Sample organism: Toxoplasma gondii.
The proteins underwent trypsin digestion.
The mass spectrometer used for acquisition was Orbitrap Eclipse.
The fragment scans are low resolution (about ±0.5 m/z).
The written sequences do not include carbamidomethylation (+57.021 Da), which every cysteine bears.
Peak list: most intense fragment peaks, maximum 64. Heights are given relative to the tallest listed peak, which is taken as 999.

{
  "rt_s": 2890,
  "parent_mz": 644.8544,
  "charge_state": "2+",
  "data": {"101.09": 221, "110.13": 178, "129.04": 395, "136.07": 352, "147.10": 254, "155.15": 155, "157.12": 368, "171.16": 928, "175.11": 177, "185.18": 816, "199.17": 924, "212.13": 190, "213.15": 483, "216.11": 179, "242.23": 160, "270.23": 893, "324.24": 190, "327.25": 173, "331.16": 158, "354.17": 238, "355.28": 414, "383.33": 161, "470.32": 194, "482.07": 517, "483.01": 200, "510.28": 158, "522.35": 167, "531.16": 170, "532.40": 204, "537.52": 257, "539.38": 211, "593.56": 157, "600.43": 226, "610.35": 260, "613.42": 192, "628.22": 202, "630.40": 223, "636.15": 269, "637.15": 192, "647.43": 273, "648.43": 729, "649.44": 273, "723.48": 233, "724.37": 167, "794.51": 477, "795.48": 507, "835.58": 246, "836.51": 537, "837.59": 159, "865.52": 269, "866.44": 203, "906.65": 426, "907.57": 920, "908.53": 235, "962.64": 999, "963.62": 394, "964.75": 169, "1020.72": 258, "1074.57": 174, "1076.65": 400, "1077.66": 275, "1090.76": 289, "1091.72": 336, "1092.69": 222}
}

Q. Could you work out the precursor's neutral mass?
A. Neutral mass: 1287.694 Da; formula: (m/z − 1.00728) × 2.

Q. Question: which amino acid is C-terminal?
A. The residue is arginine (R).

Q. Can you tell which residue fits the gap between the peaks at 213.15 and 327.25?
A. The spacing comes out at 114.10. That corresponds to asparagine (N), residue mass 114.04.

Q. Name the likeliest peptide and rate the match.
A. LVNPAALQYGSR (prob. 0.99)

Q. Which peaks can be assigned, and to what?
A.
962.64 → y9
185.18 → a2
482.07 → y9 2+
213.15 → b2
794.51 → y7
1076.65 → y10
963.62 → y9 isotope
157.12 → y1-H2O
136.07 → imm. Y
1077.66 → y10 isotope
865.52 → y8
636.15 → p-H2O 2+
610.35 → y5
723.48 → y6
175.11 → y1
327.25 → b3

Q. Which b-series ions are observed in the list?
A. b2 and b3.

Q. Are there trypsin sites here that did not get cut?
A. Zero.

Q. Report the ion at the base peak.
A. The peak at m/z 962.64 comes from y9, that is, the last 9 residues (PAALQYGSR), charge 1+.